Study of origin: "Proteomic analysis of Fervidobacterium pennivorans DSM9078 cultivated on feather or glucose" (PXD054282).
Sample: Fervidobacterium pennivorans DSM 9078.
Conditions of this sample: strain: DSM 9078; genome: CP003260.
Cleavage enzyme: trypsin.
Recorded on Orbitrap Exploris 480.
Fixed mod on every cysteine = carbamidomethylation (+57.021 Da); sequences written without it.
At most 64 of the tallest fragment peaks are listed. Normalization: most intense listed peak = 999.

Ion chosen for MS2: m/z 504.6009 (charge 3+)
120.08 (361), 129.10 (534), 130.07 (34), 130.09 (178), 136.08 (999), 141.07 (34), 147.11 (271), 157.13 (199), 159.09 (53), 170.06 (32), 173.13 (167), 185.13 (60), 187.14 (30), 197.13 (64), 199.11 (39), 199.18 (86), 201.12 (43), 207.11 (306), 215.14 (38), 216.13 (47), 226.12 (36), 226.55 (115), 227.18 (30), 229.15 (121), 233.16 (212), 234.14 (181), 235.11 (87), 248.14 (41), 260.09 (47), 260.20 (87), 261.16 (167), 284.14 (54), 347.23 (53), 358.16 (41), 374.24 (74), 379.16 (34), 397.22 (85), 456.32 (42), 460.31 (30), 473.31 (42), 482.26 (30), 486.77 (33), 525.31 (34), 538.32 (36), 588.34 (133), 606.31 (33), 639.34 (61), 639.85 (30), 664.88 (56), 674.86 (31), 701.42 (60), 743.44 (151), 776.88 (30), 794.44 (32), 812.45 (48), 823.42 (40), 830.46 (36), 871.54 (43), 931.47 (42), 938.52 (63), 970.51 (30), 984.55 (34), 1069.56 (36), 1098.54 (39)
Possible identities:
1. YASDGFKPWLISK, probability 99%
Mods: none | Molecular formula: C73H106N16O19 | Precursor error: -0.8 ppm | Bond coverage: 9 of 12 | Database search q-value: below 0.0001 | From protein: DUF5723 domain-containing protein (Ferpe_0352, H9UAF0) | Location: 250-262 | Protein's organism: Fervidobacterium pennivorans | Measured neutral mass: 1510.781 Da | Termini: one end was not made by the enzyme
Identified fragments:
| m/z | ion |
|---|---|
| 147.11 | y1 |
| 234.14 | y2 |
| 347.23 | y3 |
| 460.31 | y4 |
| 743.44 | y6 |
| 871.54 | y7 |
| 538.32 | y9^2+ |
| 639.34 | y11^2+ |
| 674.86 | y12^2+ |
| 235.11 | b2 |
| 129.10 | y1-18 |
| 130.09 | y1-17 |
| 216.13 | y2-18 |
| 207.11 | a2 |
| 173.13 | IS-28 internal |
| 199.18 | LI-28 internal |
| 201.12 | IS internal |
| 227.18 | LI internal |
| 260.09 | SDG internal |
| 284.14 | PW internal |
| 397.22 | PWL internal |
| 120.08 | imm F |
| 136.08 | imm Y |
| 159.09 | imm W |